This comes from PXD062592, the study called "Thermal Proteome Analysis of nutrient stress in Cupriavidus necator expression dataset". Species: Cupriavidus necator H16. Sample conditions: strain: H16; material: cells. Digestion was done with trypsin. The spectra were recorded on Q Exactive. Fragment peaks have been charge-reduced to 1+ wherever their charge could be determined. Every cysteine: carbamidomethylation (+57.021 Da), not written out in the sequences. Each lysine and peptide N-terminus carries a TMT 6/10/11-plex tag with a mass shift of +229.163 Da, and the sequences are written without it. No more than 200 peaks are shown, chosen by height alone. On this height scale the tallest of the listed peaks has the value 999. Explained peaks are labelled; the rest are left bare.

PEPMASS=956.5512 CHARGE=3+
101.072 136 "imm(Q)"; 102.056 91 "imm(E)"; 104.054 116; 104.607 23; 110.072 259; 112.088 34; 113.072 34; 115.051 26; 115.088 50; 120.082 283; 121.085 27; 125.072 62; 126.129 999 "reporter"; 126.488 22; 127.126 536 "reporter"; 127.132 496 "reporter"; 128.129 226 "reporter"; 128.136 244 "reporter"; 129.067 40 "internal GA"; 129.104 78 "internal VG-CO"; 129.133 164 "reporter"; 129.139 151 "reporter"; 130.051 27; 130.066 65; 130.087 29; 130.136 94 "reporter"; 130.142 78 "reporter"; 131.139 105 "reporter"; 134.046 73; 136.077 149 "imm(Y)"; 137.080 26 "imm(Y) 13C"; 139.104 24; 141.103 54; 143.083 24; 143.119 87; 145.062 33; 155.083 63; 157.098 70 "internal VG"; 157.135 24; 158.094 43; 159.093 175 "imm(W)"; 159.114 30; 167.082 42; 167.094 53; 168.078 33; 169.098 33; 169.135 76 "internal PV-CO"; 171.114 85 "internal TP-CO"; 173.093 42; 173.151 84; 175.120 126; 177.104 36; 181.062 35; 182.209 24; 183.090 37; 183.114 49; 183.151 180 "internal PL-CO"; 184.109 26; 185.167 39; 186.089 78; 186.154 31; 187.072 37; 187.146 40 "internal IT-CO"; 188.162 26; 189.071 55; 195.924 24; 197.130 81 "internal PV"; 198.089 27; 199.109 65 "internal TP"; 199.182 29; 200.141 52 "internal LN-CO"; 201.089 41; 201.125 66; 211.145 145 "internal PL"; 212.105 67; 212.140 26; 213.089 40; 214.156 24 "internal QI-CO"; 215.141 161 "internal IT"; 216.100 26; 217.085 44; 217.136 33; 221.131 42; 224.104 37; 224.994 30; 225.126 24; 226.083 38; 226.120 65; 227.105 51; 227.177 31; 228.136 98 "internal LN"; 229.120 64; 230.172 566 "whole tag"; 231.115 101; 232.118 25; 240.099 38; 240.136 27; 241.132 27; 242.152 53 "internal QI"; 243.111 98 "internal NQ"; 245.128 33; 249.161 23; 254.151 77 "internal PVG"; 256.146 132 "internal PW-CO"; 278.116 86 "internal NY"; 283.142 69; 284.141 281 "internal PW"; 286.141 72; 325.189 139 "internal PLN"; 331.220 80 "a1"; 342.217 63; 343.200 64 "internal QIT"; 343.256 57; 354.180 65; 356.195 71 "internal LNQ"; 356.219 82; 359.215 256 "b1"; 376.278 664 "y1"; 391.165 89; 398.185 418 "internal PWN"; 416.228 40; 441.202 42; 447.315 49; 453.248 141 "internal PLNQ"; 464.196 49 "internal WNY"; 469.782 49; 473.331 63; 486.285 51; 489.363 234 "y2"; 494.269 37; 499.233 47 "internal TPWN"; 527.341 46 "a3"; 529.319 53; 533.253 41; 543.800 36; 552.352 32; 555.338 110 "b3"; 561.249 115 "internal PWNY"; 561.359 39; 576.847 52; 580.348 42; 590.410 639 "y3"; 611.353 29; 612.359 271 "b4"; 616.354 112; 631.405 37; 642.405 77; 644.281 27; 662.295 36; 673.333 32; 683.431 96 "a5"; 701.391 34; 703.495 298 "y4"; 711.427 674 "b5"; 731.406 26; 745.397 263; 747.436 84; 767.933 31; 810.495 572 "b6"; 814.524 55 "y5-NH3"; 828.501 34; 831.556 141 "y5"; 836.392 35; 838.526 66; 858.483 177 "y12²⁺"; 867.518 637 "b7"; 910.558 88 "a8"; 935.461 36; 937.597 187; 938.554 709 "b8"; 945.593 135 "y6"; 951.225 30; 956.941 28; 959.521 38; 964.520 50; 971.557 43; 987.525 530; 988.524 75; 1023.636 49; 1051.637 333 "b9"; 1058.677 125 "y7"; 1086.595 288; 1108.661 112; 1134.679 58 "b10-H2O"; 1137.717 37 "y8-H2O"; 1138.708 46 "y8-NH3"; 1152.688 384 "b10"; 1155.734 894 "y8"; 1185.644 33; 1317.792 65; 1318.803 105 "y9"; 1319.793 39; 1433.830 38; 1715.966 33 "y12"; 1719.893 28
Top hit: EPVGVVGAITPWNYPLNQITLK
Match confidence: high, 99%
Mods: only the fixed ones; Calculated monoisotopic mass: 2866.6362 Da; Mass error: -1.6 ppm; Protein: Aldehyde dehydrogenase family protein (H16_A1919, Q0KAF1); Protein positions: 135-156; Protein's organism: Cupriavidus necator; Order not fixed by the main ion series: P2-V3, P11-N13